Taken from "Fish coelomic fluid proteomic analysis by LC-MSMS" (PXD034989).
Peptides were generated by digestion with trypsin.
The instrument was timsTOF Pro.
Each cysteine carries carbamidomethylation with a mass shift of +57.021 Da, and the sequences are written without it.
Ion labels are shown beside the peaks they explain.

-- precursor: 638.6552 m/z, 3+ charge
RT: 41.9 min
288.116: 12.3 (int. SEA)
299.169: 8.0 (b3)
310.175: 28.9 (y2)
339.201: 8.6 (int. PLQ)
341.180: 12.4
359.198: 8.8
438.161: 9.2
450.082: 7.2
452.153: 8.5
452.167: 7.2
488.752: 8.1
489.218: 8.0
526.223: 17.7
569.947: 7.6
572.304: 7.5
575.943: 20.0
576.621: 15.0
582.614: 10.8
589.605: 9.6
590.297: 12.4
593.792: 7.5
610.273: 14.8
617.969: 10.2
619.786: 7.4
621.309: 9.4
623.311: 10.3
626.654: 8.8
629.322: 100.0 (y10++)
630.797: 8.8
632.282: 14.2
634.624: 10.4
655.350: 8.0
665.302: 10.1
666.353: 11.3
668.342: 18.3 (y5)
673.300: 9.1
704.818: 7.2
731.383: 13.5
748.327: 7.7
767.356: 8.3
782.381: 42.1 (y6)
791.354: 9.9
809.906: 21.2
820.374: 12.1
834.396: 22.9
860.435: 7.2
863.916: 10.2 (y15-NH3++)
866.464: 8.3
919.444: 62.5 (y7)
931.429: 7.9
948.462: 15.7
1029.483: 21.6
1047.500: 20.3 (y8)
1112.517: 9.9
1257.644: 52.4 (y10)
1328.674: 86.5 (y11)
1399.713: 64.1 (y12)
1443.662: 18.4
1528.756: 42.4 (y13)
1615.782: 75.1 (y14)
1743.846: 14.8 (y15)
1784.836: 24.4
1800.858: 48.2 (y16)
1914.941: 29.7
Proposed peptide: LGQSEAAPLQHNMNIYK (99%)
Elemental formula: C83H132N24O26S
Calculated mass: 1912.9465 Da
Intensity explained: 56%
Bond coverage: 12 of 16
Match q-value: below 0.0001
Precursor neutral mass: 1912.944 Da
Stretches of unproven order: P8-L9, M13-I15, Y16-K17